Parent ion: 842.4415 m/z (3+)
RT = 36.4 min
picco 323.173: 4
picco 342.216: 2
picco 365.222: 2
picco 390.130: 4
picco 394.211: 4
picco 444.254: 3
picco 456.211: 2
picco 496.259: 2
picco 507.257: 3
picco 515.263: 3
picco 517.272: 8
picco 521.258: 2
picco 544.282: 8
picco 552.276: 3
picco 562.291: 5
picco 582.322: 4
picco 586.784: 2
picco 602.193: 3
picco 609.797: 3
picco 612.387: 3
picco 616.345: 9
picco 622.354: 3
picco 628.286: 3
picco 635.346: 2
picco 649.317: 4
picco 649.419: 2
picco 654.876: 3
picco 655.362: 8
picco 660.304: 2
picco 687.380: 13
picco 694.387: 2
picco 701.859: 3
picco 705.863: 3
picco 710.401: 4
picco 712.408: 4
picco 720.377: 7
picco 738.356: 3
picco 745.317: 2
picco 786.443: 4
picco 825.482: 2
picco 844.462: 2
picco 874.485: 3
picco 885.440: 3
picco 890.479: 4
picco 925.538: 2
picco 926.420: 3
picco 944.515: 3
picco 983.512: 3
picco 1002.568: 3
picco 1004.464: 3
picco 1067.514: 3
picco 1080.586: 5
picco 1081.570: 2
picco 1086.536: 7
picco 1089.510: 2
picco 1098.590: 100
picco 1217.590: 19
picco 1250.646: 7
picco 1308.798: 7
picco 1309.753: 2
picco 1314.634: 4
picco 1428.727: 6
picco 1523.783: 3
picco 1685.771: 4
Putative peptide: NVKGVITDSDGMPLPGASVAVQGGQK
Est. probability: 90%
Could also be: none in contention
PTMs: none | Formula: C107H181N31O37S | Calculated monoisotopic mass: 2524.2955 Da | Precursor error: +2.8 ppm | Explained intensity: 56% | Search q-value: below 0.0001 | Residues whose order the peaks leave open: N1-K3, G4-D10, P15-G16, A17-S18, Q22-K26
Assigned peaks:
y12	1098.590
b12	1217.590
y7	687.380
y6	616.345
y5	517.272
b11	1086.536
y15++	720.377
y12-H2O	1080.586
y8	786.443
b13	1314.634
b13-NH3++	649.317
b14-NH3++	705.863
y11-H2O	983.512
y10	944.515
y14++	654.876
b10++	515.263
y12-NH3	1081.570
b3	342.216

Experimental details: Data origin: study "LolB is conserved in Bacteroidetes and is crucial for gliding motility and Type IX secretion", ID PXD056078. The sample was obtained from Flavobacterium johnsoniae. Enzyme used for proteolysis: trypsin. For these measurements the instrument was timsTOF Pro.